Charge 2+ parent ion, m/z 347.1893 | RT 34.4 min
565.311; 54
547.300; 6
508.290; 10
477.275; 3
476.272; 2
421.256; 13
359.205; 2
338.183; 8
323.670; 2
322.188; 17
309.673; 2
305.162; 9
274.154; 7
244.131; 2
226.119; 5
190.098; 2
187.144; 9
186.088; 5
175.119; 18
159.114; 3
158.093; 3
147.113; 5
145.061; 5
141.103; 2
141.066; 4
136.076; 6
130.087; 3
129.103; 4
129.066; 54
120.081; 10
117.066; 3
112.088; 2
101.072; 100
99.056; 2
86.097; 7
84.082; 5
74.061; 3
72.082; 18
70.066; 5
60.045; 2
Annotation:
ion	m/z
immonium S	60.045
immonium V	72.082
a(2)	101.072
immonium R-NH3	112.088
internal GS-CO	117.066
immonium F	120.081
b(2)	129.066
internal GS	145.061
a(3)	158.093
y(1)	175.119
b(3)	186.088
internal GSV-H2O	226.119
internal GSV	244.131
y(5)-H2O^2	274.154
y(2)-NH3	305.162
y(6)-H2O^2	309.673
y(2)	322.188
precursor-H2O^2	338.183
y(3)	421.256
y(4)	508.290
y(5)-H2O	547.300
y(5)	565.311
Assignment: GAGSVFR - 0.99
Mods: none
Elemental formula: C30H48N10O9
Theoretical neutral mass: 692.3606 Da
Explained intensity: 83%
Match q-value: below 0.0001
Protein: Large ribosomal subunit protein uL2 (Rpl8, P62918)
Residues: 11-17
Neutral mass: 692.364 Da
Stretches of unproven order: G1-A2

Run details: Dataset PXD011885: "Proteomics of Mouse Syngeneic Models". Sample source (organism): Mus musculus. Proteins were digested with trypsin. The peptide ions were fragmented by HCD; the mass spectrometer was Q Exactive.